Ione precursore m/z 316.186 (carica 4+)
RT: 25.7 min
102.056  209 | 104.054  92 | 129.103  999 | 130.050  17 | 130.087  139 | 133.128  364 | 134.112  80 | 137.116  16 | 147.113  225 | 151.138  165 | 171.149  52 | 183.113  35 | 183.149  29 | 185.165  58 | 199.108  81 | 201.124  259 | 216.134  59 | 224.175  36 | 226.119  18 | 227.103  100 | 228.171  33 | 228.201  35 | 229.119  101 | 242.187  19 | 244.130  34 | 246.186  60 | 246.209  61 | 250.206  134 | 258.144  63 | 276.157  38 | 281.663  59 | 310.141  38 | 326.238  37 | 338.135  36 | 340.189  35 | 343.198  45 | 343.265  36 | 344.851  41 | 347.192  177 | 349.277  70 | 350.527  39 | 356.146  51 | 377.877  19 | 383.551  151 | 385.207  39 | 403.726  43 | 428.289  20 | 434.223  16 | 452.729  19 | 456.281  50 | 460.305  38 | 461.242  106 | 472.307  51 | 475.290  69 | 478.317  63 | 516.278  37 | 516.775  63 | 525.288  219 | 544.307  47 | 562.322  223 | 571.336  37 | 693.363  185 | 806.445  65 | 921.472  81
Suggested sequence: IVKDLMSKAEK
Probability: 0.99
Modified residues: none
Calculated mass: 1260.7112 Da
Matched intensity: 60%
Cleavages seen: 10 of 10
From protein: Phosphoglycerate kinase 1 (PGK1, P00558)
Residues: 265-275
Species: Homo sapiens
Order taken from the database: none
Ions assigned:
- imm E, 102.056
- imm M, 104.054
- y1-H2O, 129.103
- y1-NH3, 130.087
- y1, 147.113
- a2, 185.165
- y2-H2O, 258.144
- y2, 276.157
- y5^2, 281.663
- int VKD, 343.198
- y3, 347.192
- y9^3, 350.527
- y10^3, 383.551
- y7^2, 403.726
- a4, 428.289
- y8-NH3^2, 452.729
- b4, 456.281
- y8^2, 461.242
- y4, 475.290
- y9-H2O^2, 516.278
- y9-NH3^2, 516.775
- y9^2, 525.288
- y5-H2O, 544.307
- y5, 562.322
- y6, 693.363
- y7, 806.445
- y8, 921.472

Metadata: Organism: Homo sapiens. Experimental condition: extract: whole proteome; method: triplex SILAC (light/medium/heavy), basic reversed-phase fractionation, Q Exactive; silac mix: light DMSO, medium lenalidomide 1 uM, heavy lenalidomide 10 uM; fraction: 12. Cleavage enzyme: trypsin. Fragmentation: HCD.